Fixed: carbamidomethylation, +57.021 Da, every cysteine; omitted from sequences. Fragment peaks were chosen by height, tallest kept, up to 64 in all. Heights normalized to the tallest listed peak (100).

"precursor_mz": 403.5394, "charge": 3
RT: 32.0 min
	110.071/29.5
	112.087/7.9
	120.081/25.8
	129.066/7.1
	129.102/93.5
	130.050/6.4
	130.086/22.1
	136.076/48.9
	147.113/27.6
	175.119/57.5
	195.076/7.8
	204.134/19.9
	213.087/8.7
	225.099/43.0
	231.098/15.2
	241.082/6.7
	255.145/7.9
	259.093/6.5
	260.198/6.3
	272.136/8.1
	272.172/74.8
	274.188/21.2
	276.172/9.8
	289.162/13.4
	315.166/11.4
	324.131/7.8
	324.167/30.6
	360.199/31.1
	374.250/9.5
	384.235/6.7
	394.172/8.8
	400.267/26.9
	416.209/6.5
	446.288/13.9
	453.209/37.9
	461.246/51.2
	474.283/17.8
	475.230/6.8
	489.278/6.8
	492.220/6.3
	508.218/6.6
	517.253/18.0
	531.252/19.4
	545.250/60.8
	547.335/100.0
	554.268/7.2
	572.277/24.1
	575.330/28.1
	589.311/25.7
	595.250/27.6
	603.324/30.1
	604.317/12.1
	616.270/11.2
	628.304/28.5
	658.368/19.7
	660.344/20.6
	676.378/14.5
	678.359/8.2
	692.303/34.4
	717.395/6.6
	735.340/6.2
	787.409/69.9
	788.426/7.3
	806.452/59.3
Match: ADHPALDDARK
How sure: good, 90%
Competing matches: none found
Modified residues: none
Elemental formula: C50H81N17O18
Precursor mass error: +1.5 ppm
Residues whose order the peaks leave open: A1-H3, L6-D7, A9-R10
Interpreted peaks:
110.071 → Imm-H
112.087 → Imm-R-NH3
129.102 → y1-H2O
130.086 → y1-NH3
147.113 → y1
324.131 → b3
374.250 → y3
489.278 → y4
492.220 → b5
717.395 → y6
788.426 → y7

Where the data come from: Protease used: trypsin. Data were collected on Orbitrap Exploris 480.